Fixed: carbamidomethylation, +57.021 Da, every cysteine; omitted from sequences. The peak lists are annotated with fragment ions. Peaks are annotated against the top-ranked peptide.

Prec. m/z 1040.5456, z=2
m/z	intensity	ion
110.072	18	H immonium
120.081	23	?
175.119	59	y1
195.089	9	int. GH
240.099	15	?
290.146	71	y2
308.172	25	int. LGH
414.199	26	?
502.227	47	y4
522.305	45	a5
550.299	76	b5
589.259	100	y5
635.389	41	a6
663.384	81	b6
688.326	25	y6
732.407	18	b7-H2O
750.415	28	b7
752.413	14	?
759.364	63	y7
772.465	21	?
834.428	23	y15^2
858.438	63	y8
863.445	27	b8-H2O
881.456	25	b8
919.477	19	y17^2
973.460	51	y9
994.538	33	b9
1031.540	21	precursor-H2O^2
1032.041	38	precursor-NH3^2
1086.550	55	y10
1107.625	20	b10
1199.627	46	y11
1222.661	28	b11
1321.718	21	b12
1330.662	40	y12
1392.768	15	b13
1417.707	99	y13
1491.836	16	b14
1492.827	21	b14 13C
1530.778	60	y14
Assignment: LELGHLSMLLDVAVSPDDR [very high, 99%]
PTMs: none
Theoretical neutral mass: 2079.0670 Da
Mass error: +4.6 ppm
Matched intensity: 94%
Bonds covered: 15 of 18
From protein: tRNA (guanine-N(7)-)-methyltransferase non-catalytic subunit WDR4 (WDR4, P57081)
Location: 140-158
Protein's organism: Homo sapiens
Precursor neutral mass: 2079.077 Da
Residues whose order the peaks leave open: L1-E2, L3-G4, P16-D17

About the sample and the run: The material is from Homo sapiens. Digestion was done with trypsin. Which fragmentation method? HCD.